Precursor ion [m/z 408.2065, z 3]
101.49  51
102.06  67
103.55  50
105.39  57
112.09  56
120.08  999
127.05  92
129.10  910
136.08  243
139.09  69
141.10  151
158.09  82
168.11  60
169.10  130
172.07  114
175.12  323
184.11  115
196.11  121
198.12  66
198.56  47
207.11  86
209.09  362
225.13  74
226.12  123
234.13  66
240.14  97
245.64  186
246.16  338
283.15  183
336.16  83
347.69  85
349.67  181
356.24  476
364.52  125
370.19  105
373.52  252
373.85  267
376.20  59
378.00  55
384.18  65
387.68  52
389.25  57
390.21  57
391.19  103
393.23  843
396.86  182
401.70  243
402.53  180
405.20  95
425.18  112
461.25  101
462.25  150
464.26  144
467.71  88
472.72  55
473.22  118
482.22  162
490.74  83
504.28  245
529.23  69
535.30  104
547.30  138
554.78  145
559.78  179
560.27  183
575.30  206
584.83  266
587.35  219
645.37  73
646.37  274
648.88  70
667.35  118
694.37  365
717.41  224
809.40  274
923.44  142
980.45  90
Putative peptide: NKGNDFT[Dehydrated]AFAR [probable, 90%]
PTMs: dehydration on T7
Precursor mass error: +7.0 ppm
Backbone bonds with an ion: 10 of 10
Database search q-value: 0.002
Order not fixed by the main ion series: none
Fragment annotation:
- 120.08: Imm-F
- 393.23: y3
- 694.37: y6
- 246.16: y2
- 175.12: y1
- 809.40: y7
- 283.15: b3-NH3
- 402.53: prec-NH3+++
- 482.22: y9-NH3++
- 554.78: y10++
- 464.26: y4
- 923.44: y8
- 547.30: y5
- 226.12: b2-NH3
- 370.19: y10+++
- 405.20: y7++
- 980.45: y9
- 347.69: y6++
- 490.74: y9++
- 158.09: y1-NH3
- 225.13: b2-H2O
- 376.20: y3-NH3
- 112.09: Imm-R-NH3

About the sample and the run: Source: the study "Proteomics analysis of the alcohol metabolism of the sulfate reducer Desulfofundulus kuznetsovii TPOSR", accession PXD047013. Organism of origin: Desulfofundulus sp. TPOSR. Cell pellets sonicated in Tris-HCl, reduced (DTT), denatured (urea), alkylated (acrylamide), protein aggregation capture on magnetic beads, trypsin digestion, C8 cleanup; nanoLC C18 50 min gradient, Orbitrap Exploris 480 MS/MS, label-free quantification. The sample: strain: TPOSR (DSM 110707); genome: GCF_011393055.1; material: cells; treatment: lactate (20 mM) as electron donor; time: mid-exponential phase. Cleavage enzyme: trypsin. MS/MS on Orbitrap Exploris 480, fragmentation by HCD.